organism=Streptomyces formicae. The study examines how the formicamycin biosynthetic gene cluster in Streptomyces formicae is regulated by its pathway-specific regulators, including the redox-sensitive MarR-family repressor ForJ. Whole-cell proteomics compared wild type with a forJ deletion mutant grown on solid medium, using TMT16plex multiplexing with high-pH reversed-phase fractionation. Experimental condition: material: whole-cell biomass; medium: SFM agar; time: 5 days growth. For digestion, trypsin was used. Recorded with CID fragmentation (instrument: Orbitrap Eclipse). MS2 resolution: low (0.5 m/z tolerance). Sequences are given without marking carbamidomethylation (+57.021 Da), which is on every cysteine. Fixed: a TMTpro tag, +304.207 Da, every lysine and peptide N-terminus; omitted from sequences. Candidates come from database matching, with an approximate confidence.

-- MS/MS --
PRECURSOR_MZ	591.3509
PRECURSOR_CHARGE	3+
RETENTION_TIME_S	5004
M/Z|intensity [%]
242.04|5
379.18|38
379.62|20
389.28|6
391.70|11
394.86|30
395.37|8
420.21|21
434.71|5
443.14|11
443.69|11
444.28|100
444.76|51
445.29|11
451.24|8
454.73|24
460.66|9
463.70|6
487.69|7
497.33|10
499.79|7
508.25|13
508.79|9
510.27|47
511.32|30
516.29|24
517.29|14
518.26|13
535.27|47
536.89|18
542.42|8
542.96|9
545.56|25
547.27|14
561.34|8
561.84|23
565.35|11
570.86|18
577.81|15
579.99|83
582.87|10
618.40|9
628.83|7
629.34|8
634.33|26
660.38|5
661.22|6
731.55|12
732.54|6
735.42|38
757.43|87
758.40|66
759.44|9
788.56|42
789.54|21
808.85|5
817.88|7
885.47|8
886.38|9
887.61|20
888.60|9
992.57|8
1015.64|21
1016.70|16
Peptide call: ITVLGVQPGSPPFR (confident)
Formula: C76[13C]7H135N19[15N]2O21 | Theoretical neutral mass: 1771.0317 Da | Intensity explained: 39% | Protein match: Uncharacterized protein (KY5_7802, A0A291QLV5) | Location: 14-27 | Precursor neutral mass: 1771.031 Da
Peak identities:
y4 516.29
y6 660.38
y7 757.43
y7²⁺ 379.18
y8 885.47
y8²⁺ 443.14
y11²⁺ 577.81
b3 618.40
b4 731.55
b5 788.56
b5²⁺ 394.86
b6 887.61
b6²⁺ 444.28
b7 1015.64
b7²⁺ 508.25
b10²⁺ 628.83
b4 M+1 732.54
b5 M+1 789.54
b6 M+1 888.60
b7 M+1 1016.70